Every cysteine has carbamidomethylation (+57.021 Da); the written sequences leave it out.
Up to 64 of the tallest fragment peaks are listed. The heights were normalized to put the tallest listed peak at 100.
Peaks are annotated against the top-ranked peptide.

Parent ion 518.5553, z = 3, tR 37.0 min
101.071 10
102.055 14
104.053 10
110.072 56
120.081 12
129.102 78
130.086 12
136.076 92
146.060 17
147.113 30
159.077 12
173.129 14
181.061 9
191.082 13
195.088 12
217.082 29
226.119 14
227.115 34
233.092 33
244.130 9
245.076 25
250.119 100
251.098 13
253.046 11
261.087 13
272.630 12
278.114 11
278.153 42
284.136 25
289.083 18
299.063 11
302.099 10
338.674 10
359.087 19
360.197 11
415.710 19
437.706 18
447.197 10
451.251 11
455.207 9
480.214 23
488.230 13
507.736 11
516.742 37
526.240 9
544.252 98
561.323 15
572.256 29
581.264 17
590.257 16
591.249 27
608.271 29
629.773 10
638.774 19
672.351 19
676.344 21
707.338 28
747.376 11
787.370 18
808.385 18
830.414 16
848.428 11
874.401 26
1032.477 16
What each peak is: y2+ +HA = 227.115; y3+ +G = 284.136; y4+ +Y = 447.197; y5+ +P = 544.252; y5++ = 272.630; y6+ +K = 672.351; y7+ +D = 787.370; y8+ +S = 874.401; y8++ = 437.706; y9++ +T = 488.230; y10+ +G = 1032.477; y10++ = 516.742; y11++ +E = 581.264; y12++ +D = 638.774; b2+ +NY = 278.114; y10-H2O++ = 507.736; y11-H2O++ = 572.256; y12-H2O++ = 629.773; b2-NH3+ = 261.087; a2+ = 250.119; internal-GT = 159.077; internal-GH = 195.088; internal-DE-CO = 217.082; internal-DK = 244.130; internal-DE = 245.076; internal-DEG = 302.099; internal-PYGH = 455.207; Imm-E = 102.055; Imm-H = 110.072; Imm-Y = 136.076
Interpretation: NYDEGTSDKPYGHA
Probability: 99%
Theoretical neutral mass: 1552.6430 Da
Measured neutral mass: 1552.644 Da
Specificity: one end was not made by the enzyme
Residues whose order the peaks leave open: N1-Y2, H13-A14

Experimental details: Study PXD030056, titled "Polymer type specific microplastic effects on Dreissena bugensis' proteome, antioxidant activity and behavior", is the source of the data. Material from Dreissena rostriformis bugensis was analysed. Sample conditions: material: digestive gland. The proteins had been digested by trypsin. Measurements were performed with Q Exactive HF-X as the instrument.